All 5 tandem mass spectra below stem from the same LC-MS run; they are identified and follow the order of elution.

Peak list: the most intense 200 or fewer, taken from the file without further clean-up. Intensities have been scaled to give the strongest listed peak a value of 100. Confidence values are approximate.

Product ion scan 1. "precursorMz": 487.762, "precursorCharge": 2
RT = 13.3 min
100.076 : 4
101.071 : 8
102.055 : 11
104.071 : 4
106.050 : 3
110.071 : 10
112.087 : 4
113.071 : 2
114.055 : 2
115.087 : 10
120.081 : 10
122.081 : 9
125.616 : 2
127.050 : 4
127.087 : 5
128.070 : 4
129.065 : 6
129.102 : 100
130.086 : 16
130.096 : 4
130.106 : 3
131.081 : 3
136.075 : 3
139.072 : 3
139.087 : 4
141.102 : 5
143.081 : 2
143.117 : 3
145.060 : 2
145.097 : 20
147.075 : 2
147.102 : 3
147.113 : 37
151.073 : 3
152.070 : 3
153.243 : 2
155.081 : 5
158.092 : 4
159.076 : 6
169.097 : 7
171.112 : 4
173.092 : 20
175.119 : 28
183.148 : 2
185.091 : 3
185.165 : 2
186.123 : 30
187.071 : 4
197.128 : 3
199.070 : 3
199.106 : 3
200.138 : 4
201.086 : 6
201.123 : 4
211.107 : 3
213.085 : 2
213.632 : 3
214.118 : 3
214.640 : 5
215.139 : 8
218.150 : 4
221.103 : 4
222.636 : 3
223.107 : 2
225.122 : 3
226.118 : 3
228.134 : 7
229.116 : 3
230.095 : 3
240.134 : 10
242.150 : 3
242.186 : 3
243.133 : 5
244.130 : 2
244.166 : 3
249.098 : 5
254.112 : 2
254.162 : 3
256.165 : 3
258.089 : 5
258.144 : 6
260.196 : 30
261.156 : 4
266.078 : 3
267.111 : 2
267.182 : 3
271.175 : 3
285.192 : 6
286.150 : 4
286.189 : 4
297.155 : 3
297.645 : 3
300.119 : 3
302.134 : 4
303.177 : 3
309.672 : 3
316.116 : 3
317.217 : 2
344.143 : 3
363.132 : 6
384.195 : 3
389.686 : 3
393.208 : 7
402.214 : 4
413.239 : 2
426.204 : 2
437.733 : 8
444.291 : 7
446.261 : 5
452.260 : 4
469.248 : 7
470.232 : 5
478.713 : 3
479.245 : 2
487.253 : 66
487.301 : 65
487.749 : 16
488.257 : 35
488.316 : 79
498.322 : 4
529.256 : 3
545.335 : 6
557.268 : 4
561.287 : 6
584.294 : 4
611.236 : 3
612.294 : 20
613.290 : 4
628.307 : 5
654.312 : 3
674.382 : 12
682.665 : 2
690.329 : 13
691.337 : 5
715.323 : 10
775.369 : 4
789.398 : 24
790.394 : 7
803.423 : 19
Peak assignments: y1+ (147.11) | y2+ (260.20) | y4+ (446.26) | y5+ (561.29) | y6+ (690.33) | y7+ (789.40) | b2+ (186.12) | b3+ (285.19) | b5+ (529.26) | b7+ (715.32) | y1-H2O+ (129.10) | y1-NH3+ (130.09) | y2-H2O+ (242.19) | b2-NH3+ (169.10) | b3-H2O+ (267.18) | b4-NH3++ (199.11) | parent-NH3++ (479.25) | int(EDA) (316.12) | int(VED) (344.14) | imm E (102.06) | y1-H2O+ M+1 (130.11) | y6+ M+1 (691.34)
Match: GKVEDADLK
Confidence: confident
Competing matches: none found
Chemical formula: C41H71N11O16
Calculated mass: 973.5080 Da
Explained intensity: 29%
Cleavages seen: 6 of 8

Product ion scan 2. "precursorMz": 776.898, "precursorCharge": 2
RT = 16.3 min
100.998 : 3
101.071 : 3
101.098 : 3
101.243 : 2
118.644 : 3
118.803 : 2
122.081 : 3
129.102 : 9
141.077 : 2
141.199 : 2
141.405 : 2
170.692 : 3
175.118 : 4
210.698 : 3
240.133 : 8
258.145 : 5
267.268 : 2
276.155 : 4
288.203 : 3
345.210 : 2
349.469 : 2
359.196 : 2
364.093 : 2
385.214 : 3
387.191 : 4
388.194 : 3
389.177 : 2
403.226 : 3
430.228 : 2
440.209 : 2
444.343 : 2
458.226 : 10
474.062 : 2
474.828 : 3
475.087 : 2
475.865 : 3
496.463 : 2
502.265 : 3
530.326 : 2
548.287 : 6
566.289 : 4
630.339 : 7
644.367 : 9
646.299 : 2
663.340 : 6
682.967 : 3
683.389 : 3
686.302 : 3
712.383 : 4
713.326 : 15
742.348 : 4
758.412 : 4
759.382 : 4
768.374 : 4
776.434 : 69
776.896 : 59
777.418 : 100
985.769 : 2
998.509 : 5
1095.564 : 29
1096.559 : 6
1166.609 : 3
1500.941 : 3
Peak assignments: y2+ (276.16) | y5+ (630.34) | y9+ (998.51) | y10+ (1095.56) | y10++ (548.29) | y11+ (1166.61) | b2+ (258.15) | b3+ (387.19) | b4+ (458.23) | y1-H2O+ (129.10) | b2-H2O+ (240.13) | b4-H2O+ (440.21) | b11-NH3++ (566.29) | a3+ (359.20) | a4+ (430.23) | parent-NH3++ (768.37) | parent++ (776.90) | y10+ M+1 (1096.56)
Match: KEEAPPAEAPKEEK
Confidence: fairly confident
Competing matches: none found
Chemical formula: C67H109N17O25
Calculated mass: 1551.7781 Da
Explained intensity: 35%
Cleavages seen: 6 of 13

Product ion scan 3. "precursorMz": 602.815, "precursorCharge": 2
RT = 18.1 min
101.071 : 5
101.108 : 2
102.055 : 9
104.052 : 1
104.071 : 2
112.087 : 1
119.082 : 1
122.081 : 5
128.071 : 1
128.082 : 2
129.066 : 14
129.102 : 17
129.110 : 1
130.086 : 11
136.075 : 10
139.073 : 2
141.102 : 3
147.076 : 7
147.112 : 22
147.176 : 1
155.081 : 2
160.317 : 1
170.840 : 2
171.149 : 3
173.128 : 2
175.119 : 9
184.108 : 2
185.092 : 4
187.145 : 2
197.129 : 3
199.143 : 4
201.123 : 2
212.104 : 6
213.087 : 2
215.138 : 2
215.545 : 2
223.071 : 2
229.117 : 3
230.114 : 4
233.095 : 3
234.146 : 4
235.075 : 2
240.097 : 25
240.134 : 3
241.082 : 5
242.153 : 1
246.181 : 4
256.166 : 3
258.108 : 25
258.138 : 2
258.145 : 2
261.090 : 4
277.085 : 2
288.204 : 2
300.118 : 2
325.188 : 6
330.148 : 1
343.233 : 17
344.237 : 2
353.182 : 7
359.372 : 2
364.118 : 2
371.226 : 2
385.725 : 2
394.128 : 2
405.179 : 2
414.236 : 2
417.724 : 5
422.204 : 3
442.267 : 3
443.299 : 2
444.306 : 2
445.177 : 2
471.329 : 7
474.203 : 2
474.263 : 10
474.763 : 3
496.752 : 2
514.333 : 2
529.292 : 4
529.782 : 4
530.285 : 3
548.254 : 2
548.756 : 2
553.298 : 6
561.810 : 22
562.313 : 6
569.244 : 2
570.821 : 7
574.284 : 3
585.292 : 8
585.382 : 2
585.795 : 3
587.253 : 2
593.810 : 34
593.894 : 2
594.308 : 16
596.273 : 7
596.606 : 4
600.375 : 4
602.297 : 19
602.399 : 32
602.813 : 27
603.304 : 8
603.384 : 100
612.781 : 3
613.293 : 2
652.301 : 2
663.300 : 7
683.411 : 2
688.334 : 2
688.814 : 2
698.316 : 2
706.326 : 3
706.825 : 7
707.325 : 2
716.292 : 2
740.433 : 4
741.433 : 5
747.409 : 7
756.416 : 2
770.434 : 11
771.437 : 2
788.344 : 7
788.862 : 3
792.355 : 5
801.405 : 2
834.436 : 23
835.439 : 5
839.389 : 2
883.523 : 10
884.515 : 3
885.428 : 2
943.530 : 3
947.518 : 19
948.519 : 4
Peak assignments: y1+ (147.11) | y2+ (246.18) | y3+ (343.23) | y4+ (471.33) | y5+ (600.38) | y6+ (747.41) | y7+ (834.44) | y7++ (417.72) | y8+ (947.52) | y8++ (474.26) | b2+ (258.11) | y1-H2O+ (129.10) | y1-NH3+ (130.09) | y6-CH4SO+ (683.41) | y7-CH4SO+ (770.43) | y7-CH4SO++ (385.73) | y8-CH4SO+ (883.52) | y8-CH4SO++ (442.27) | y9-H2O++ (529.29) | y9-NH3++ (529.78) | b2-H2O+ (240.10) | b2-NH3+ (241.08) | b3-H2O+ (353.18) | b5-H2O+ (587.25) | b6-H2O+ (716.29) | a1+ (102.06) | a2+ (230.11) | parent-H2O++ (593.81) | parent++ (602.81) | int(LS-CO) (173.13) | int(PV) (197.13) | int(LS) (201.12) | int(SM(+15.99)) (235.08) | int(EK-H2O) (240.13) | int(EK) (258.15) | int(M(+15.99)E) (277.09) | int(SM(+15.99)E) (364.12) | int(M(+15.99)EK) (405.18) | imm Q (101.07) | imm K (101.11) | imm M (104.05) | y3+ M+1 (344.24) | y8++ M+1 (474.76) | y9-NH3++ M+1 (530.29) | parent-H2O++ M+1 (594.31) | y7-CH4SO+ M+1 (771.44) | y7+ M+1 (835.44) | y8+ M+1 (948.52)
Match: EQLSM(+15.99)EKPVK
Confidence: confident
Competing matches: none found
Chemical formula: C51H89N13O18S
Calculated mass: 1203.6169 Da
Explained intensity: 46%
Cleavages seen: 8 of 9

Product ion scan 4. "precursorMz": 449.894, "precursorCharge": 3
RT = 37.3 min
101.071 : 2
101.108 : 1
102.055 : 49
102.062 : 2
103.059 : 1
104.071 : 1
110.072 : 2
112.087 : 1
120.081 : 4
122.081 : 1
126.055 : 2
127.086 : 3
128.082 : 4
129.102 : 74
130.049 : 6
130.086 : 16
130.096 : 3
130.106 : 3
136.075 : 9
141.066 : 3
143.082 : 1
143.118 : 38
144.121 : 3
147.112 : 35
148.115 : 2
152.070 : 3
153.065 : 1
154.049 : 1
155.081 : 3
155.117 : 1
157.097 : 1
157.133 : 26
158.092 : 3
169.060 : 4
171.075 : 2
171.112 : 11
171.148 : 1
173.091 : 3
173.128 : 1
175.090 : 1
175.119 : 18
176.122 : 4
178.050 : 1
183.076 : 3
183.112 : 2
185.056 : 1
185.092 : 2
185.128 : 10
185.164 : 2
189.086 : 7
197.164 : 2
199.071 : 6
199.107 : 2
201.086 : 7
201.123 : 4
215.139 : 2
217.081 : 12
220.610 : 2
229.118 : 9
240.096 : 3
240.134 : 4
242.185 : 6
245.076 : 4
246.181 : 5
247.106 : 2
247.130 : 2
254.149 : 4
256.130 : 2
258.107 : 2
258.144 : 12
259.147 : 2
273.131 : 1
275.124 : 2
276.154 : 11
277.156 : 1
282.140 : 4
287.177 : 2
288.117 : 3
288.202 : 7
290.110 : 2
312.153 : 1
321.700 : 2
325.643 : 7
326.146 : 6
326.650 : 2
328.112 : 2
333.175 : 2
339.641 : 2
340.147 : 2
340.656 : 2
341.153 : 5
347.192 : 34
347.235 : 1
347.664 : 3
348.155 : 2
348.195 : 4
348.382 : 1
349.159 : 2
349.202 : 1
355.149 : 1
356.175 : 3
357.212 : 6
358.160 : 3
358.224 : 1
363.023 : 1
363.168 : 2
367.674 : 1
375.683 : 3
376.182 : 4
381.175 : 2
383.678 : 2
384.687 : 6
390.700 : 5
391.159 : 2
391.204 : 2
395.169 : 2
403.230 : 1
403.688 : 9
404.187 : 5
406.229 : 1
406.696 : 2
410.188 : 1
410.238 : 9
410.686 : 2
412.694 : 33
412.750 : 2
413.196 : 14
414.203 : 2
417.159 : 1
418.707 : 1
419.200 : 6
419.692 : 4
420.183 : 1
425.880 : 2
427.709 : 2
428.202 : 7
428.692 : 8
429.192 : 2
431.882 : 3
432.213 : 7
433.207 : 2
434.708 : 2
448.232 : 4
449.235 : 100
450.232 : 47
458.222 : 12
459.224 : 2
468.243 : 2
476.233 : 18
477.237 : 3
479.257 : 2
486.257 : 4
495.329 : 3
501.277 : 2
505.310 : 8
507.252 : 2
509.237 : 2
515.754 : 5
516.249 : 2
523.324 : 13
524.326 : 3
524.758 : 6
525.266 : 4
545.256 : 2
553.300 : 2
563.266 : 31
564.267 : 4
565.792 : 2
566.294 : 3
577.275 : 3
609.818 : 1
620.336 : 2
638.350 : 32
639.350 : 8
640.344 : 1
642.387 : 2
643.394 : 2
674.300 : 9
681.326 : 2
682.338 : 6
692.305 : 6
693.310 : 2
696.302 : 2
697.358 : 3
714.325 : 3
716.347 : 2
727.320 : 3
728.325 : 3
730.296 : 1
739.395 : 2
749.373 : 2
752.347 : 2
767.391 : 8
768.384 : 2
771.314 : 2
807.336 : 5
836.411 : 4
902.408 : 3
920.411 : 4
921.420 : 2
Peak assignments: y1+ (147.11) | y2+ (276.15) | y3+ (347.19) | y4+ (476.23) | y5+ (563.27) | y5++ (282.14) | y6+ (692.31) | y7+ (807.34) | y8+ (920.41) | y9++ (524.76) | y11++ (609.82) | y1-H2O+ (129.10) | y1-NH3+ (130.09) | y2-H2O+ (258.14) | y4-H2O+ (458.22) | y5-H2O+ (545.26) | y5-H2O++ (273.13) | y6-H2O+ (674.30) | y7-H2O++ (395.17) | y8-H2O+ (902.41) | y9-H2O++ (515.75) | y9-NH3++ (516.25) | b2-H2O+ (169.06) | b4-H2O+ (410.24) | b5-H2O+ (523.32) | b6-H2O+ (638.35) | b7-H2O+ (767.39) | b7-NH3+ (768.38) | b7-NH3++ (384.69) | b8-H2O++ (427.71) | b8-NH3++ (428.20) | a1+ (102.06) | int(GL-CO) (143.12) | int(GL) (171.11) | int(EA-CO) (173.09) | int(EA-H2O) (183.08) | int(ES-CO) (189.09) | int(ES-H2O) (199.07) | int(EA) (201.09) | int(LD-CO) (201.12) | int(ES) (217.08) | int(LD) (229.12) | int(LK) (242.19) | int(DE) (245.08) | int(SEA) (288.12) | int(LDE-H2O) (340.15) | int(KLD) (357.21) | int(LDE) (358.16) | int(ESEA) (417.16) | int(KLDE) (486.26) | imm K (101.11) | a1+ M+1 (103.06) | int(GL-CO) M+1 (144.12) | y1+ M+1 (148.12) | y2-H2O+ M+1 (259.15) | y2+ M+1 (277.16) | y4-H2O+ M+1 (459.22) | y4+ M+1 (477.24) | b5-H2O+ M+1 (524.33) | y5+ M+1 (564.27) | b6-H2O+ M+1 (639.35) | y6+ M+1 (693.31) | y8+ M+1 (921.42)
Match: EGLKLDESEAEK
Confidence: confident
Competing matches: none found
Chemical formula: C56H94N14O24
Calculated mass: 1346.6565 Da
Explained intensity: 50%
Cleavages seen: 10 of 11

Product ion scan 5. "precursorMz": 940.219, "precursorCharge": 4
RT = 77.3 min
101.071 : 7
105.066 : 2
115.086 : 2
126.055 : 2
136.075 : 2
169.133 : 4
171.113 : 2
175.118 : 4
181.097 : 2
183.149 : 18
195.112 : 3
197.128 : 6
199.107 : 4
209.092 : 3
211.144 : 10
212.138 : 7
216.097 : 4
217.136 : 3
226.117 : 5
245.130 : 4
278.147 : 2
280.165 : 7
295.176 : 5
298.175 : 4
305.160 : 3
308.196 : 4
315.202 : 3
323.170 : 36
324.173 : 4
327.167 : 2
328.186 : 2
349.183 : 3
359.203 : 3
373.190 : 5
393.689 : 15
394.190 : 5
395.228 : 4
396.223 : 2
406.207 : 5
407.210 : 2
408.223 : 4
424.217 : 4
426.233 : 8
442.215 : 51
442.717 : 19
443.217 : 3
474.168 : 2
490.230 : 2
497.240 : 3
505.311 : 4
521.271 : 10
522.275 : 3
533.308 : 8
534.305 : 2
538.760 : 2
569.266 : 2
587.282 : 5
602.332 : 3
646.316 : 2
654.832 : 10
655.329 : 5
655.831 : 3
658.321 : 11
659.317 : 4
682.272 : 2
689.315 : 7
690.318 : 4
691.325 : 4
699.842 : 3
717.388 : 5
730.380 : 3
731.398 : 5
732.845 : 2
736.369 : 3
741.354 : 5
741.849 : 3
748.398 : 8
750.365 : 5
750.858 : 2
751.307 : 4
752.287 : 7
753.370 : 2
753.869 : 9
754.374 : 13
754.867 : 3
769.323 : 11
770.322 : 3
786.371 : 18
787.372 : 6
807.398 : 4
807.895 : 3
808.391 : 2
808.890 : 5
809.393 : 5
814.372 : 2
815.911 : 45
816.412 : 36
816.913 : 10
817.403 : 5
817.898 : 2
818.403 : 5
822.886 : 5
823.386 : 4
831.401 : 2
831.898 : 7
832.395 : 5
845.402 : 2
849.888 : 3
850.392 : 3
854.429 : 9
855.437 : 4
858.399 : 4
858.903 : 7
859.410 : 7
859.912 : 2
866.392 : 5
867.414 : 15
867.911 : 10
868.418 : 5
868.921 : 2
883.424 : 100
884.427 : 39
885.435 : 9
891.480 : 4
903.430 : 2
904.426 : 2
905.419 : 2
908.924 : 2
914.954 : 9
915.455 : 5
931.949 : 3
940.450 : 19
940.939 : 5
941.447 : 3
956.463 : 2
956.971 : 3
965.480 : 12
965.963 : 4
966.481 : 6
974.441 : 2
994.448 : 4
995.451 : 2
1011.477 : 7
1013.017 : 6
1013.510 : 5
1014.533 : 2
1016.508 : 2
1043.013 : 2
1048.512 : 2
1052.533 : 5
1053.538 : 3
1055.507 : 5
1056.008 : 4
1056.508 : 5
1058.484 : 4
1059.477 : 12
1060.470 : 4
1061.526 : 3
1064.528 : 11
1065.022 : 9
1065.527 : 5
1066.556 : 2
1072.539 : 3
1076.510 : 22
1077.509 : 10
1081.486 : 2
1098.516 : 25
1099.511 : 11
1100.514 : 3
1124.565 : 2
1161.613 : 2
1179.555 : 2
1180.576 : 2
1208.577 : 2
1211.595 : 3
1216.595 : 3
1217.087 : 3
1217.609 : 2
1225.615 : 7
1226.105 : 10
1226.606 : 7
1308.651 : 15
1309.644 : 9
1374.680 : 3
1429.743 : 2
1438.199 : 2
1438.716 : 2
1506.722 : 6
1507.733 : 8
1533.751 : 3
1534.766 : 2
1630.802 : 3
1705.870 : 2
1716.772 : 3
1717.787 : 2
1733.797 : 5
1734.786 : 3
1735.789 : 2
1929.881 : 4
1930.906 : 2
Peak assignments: y1+ (175.12) | y3+ (349.18) | y6+ (689.32) | y7+ (786.37) | y7++ (393.69) | y8+ (883.42) | y8++ (442.22) | y9+ (1011.48) | y10+ (1098.52) | y11+ (1211.60) | y12+ (1308.65) | y12++ (654.83) | y14+ (1533.75) | y15+ (1630.80) | y15++ (815.91) | y17++ (914.95) | y19++ (1013.02) | y22++ (1180.58) | b2+ (216.10) | b7+ (769.32) | b10+ (1076.51) | b10++ (538.76) | b11++ (587.28) | b13++ (699.84) | b14++ (750.37) | b15++ (831.90) | b16+ (1733.80) | b16++ (867.41) | b18++ (965.48) | b20++ (1064.53) | b23++ (1225.62) | b27++ (1438.20) | y8-NH3+ (866.39) | y9-NH3+ (994.45) | y9-H2O++ (497.24) | y10-NH3+ (1081.49) | y12-NH3++ (646.32) | y15-NH3++ (807.40) | y32-H2O++ (1705.87) | b7-H2O+ (751.31) | b7-NH3+ (752.29) | b10-H2O+ (1058.48) | b10-NH3+ (1059.48) | b13-NH3++ (691.33) | b14-H2O++ (741.35) | b15-H2O++ (822.89) | b16-NH3+ (1716.77) | b16-H2O++ (858.40) | b16-NH3++ (858.90) | b18-H2O++ (956.46) | b18-NH3++ (956.97) | b20-H2O++ (1055.51) | b23-H2O++ (1216.60) | a1+ (101.07) | a10+ (1048.51) | int(PV-CO) (169.13) | int(TP-CO) (171.11) | int(TP-H2O) (181.10) | int(PL-CO) (183.15) | int(PP) (195.11) | int(PV) (197.13) | int(TP) (199.11) | int(PL) (211.14) | int(PQ) (226.12) | int(VPT-H2O) (280.17) | int(VPT) (298.18) | int(PPL) (308.20) | int(PPQ) (323.17) | int(PQT) (327.17) | int(PVPT) (395.23) | int(PPPN) (406.21) | int(PPQT) (424.22) | int(QPIS) (426.23) | int(PQTY) (490.23) | int(PTPPQ) (521.27) | int(PLPPQ) (533.31) | int(PPQTYA) (658.32) | imm Y (136.08) | int(PPQ) M+1 (324.17) | y7++ M+1 (394.19) | int(PPPN) M+1 (407.21) | y8++ M+1 (442.72) | y8++ M+2 (443.22) | int(PTPPQ) M+1 (522.28) | y12++ M+1 (655.33) | y12++ M+2 (655.83) | y6+ M+1 (690.32) | b14-H2O++ M+1 (741.85) | b7+ M+1 (770.32) | y7+ M+1 (787.37) | y15-NH3++ M+1 (807.90) | y15-NH3++ M+2 (808.39) | y15++ M+1 (816.41) | y15++ M+2 (816.91) | b15-H2O++ M+1 (823.39) | b15++ M+1 (832.40) | b16-NH3++ M+1 (859.41) | b16-NH3++ M+2 (859.91) | b16++ M+1 (867.91) | b16++ M+2 (868.42) | b16++ M+3 (868.92) | y8+ M+1 (884.43) | y8+ M+2 (885.44) | y17++ M+1 (915.46) | y9-NH3+ M+1 (995.45) | y19++ M+1 (1013.51) | b20-H2O++ M+1 (1056.01) | b20-H2O++ M+2 (1056.51) | b20++ M+1 (1065.02) | b20++ M+2 (1065.53) | b10+ M+1 (1077.51) | y10+ M+1 (1099.51) | y10+ M+2 (1100.51) | b23-H2O++ M+1 (1217.09) | y12+ M+1 (1309.64) | y14+ M+1 (1534.77) | b16-NH3+ M+1 (1717.79) | b16+ M+1 (1734.79) | b16+ M+2 (1735.79)
Match: QSNNSHTPPLPPQTYAPVPTPPQPISQPPPNESSR
Confidence: confident
Competing matches: none found
Chemical formula: C165H253N47O54
Calculated mass: 3756.8496 Da
Explained intensity: 76%
Cleavages seen: 20 of 34

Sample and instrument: Organism: Marchantia polymorpha. Sample conditions: run type: fraction series; material: thallus with rhizoids; pooled conditions: Tak-1, Tak-2, Mpfer-1, Mpmri-1; extract: strong cation exchange fractionation; fraction: SCX fraction 6. The protein sample was treated with trypsin for digestion. Fragmentation: HCD; instrument: Q Exactive Plus.